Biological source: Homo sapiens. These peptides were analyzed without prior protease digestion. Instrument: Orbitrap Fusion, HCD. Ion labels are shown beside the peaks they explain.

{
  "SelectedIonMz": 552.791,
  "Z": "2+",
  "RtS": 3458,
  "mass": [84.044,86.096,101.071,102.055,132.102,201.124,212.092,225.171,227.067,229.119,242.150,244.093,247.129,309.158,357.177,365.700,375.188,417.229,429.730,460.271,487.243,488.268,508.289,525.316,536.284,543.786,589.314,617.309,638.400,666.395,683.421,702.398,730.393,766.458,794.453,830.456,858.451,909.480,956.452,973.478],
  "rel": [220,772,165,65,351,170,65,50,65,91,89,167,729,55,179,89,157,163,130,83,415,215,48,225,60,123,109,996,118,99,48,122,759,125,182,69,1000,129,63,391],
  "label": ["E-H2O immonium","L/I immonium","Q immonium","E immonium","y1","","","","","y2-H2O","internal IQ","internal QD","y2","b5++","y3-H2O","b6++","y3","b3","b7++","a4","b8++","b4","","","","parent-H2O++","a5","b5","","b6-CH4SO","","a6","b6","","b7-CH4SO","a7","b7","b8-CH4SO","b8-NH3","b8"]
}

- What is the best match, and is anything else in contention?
  RLM(ox)AEIQDL
Certainty: almost certain, 99%

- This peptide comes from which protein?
  THO complex subunit 5 (THOC5, Q13769), residues 64 to 72.

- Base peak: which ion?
  At m/z 858.451: b7, corresponding to the first 7 residues (RLMAEIQ), charge 1+.

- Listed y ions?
  y1, y2 and y3.

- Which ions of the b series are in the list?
  b3, b4, b5, b6, b7 and b8.